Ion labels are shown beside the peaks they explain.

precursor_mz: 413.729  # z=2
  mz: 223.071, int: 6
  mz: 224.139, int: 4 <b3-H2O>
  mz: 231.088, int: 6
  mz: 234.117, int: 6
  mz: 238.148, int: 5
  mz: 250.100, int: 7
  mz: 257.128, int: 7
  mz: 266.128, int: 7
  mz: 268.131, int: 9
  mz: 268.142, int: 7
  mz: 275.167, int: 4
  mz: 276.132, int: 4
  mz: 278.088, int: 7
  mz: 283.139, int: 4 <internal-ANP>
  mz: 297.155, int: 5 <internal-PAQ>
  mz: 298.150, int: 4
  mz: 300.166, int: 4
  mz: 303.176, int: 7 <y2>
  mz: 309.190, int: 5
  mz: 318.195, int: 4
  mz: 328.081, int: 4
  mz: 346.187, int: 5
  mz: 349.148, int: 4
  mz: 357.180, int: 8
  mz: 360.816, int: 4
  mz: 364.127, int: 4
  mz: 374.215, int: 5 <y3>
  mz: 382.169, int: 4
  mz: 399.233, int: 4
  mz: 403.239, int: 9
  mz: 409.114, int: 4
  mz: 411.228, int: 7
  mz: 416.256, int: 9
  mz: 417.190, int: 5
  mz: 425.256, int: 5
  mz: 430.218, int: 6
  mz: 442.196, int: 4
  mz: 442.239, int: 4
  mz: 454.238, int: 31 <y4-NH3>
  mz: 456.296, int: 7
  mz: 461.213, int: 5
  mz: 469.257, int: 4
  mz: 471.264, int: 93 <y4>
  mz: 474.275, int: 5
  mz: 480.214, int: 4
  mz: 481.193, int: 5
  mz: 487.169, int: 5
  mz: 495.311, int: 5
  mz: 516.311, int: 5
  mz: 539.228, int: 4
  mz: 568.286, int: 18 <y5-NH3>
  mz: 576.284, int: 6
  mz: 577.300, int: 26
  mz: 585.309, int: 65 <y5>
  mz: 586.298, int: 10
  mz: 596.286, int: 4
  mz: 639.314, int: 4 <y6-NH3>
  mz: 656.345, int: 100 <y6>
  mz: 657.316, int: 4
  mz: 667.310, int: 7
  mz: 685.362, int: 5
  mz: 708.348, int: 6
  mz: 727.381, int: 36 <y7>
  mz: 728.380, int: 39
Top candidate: VAANPAQR
Probability: 99%
PTMs: none | Molecular formula: C34H59N13O11 | Calculated monoisotopic mass: 825.4457 Da | Explained intensity: 52% | Bonds covered: 6 of 7 | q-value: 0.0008 | Source protein: Uncharacterized protein (CCNA_00519, A0A0H3C615) | Organism: Caulobacter vibrioides | Precursor neutral mass: 825.443 Da | Peptide ends: one end was not made by the enzyme | Residues whose order the peaks leave open: Q7-R8

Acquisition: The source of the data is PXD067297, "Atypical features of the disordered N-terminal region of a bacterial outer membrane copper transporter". Source organism: Caulobacter vibrioides NA1000. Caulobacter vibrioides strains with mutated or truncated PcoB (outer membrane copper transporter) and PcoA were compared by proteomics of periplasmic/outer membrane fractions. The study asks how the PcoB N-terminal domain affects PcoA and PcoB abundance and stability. Sample conditions: strain: NA1000; medium: PYE. The digestion used trypsin. Source instrument: timsTOF Pro.